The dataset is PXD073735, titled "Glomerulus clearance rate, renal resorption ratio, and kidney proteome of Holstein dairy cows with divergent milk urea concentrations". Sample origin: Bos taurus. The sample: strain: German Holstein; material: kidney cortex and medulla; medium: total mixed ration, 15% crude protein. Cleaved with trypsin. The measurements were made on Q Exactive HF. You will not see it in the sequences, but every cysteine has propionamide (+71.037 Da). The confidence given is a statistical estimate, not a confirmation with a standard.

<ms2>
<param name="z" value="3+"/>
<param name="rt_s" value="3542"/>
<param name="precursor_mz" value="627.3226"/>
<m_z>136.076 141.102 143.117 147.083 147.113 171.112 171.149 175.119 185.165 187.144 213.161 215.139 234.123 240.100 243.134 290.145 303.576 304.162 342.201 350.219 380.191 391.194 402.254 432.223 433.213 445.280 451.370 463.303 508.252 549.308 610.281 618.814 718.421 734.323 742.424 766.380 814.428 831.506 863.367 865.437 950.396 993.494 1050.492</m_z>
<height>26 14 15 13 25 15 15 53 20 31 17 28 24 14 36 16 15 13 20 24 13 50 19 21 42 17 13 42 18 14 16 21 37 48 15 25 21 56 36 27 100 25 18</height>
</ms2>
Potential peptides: {"IVHLPTGIVSECQQER": "90%"}
Calculated monoisotopic mass: 1878.9622 Da
Error: -8.6 ppm
Share of listed intensity explained: 45%
Cleavages seen: 12 of 15
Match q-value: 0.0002
Source protein: Peptide chain release factor 1-like, mitochondrial (MTRF1L, Q2KI15)
Protein positions: 263-278
Taxon: Bos taurus
Residues whose order the peaks leave open: I1-V2, P5-T6, C12-Q13
Annotated peaks: 143.117 (GI-28 internal) | 171.112 (GI internal) | 175.119 (y(1)) | 185.165 (a(2)) | 213.161 (b(2)) | 304.162 (y(2)) | 350.219 (b(3)) | 432.223 (y(3)) | 463.303 (b(4)) | 610.281 (y(10)^2) | 718.421 (b(7)) | 734.323 (y(5)) | 831.506 (b(8)) | 863.367 (y(6)) | 950.396 (y(7))